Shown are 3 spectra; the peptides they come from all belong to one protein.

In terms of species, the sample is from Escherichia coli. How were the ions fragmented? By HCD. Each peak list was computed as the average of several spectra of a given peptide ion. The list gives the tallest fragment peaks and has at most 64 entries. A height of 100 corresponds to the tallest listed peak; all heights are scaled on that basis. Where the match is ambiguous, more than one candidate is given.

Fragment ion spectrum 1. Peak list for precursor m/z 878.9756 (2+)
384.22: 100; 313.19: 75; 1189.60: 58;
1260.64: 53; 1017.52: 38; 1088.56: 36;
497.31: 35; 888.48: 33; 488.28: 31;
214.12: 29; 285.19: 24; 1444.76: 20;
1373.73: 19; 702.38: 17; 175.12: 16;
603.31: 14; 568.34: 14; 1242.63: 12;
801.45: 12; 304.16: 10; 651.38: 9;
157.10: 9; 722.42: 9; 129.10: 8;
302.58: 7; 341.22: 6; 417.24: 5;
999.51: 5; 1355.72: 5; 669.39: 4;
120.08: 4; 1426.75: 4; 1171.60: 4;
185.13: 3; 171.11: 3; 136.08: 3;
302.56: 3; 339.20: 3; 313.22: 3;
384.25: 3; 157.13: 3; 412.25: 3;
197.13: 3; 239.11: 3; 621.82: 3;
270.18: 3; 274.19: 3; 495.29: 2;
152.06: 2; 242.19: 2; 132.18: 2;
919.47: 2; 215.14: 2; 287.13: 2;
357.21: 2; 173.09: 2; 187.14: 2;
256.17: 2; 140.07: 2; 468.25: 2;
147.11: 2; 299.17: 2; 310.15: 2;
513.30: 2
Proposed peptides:
#1 [Carbamyl]-LGVALATAESVVDAIER	near certain
Ion assignments:
175.12: y1
304.16: y2
417.24: y3
488.28: y4
603.31: y5
702.38: y6
801.45: y7
888.48: y8
1017.52: y9
1088.56: y10
1189.60: y11
1260.64: y12
1373.73: y13
1444.76: y14
157.10: b1
214.12: b2
313.19: b3
384.22: b4
497.31: b5
568.34: b6
669.39: b7
287.13: y2-NH3
999.51: y9-H2O
1171.60: y11-H2O
1242.63: y12-H2O
621.82: y12-H2O^2+
1355.72: y13-H2O
1426.75: y14-H2O
651.38: b7-H2O
722.42: b8-H2O
129.10: a1
285.19: a3
157.13: int. AL-CO
171.11: int. VA
173.09: int. AT
185.13: int. AL
256.17: int. ALA
341.22: int. GVAL
357.21: int. ALAT

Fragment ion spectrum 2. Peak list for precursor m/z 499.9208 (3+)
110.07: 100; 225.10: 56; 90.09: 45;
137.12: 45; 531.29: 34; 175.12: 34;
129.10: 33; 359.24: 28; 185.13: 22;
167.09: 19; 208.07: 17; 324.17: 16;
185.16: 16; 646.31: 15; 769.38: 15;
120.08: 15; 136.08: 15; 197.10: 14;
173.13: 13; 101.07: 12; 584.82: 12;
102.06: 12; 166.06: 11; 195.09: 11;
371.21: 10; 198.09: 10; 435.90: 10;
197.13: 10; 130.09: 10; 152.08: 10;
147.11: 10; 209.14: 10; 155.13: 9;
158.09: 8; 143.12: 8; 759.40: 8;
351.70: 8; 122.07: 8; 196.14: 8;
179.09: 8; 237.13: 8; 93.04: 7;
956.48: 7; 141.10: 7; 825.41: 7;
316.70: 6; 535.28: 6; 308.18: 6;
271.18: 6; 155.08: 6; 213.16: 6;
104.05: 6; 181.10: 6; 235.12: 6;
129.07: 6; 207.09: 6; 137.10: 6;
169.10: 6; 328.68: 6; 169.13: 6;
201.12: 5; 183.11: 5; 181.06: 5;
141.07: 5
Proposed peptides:
#1 SHVINM[Carbamidomethyl]LDGDALR	near certain
Ion assignments:
175.12: y1
359.24: y3
531.29: y5
646.31: y6
759.40: y7
225.10: b2
324.17: b3
158.09: y1-NH3
271.18: y2-NH3
207.09: b2-H2O
197.10: a2
104.05: immonium M
110.07: immonium H

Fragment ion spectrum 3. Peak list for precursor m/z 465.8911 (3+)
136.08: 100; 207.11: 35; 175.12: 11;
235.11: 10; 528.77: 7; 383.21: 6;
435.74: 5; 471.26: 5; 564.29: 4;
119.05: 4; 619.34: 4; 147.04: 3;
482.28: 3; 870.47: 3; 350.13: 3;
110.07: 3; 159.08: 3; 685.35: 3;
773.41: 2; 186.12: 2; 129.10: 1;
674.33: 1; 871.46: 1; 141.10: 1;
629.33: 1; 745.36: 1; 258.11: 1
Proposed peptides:
#1 YADAPAM[Carbamidomethyl]HVAHR	very likely
Ion assignments:
175.12: y1
383.21: y3
482.28: y4
619.34: y5
235.11: b2
350.13: b3
207.11: a2
258.11: int. ADA
110.07: immonium H
136.08: immonium Y

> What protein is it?
Formate-dependent phosphoribosylglycinamide formyltransferase (purT, P33221).

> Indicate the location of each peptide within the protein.
YADAPAMHVAHR (44-55), SHVINMLDGDALR (56-68), LGVALATAESVVDAIER (364-380).

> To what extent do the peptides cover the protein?
In residues: 42 of 392, or 11%.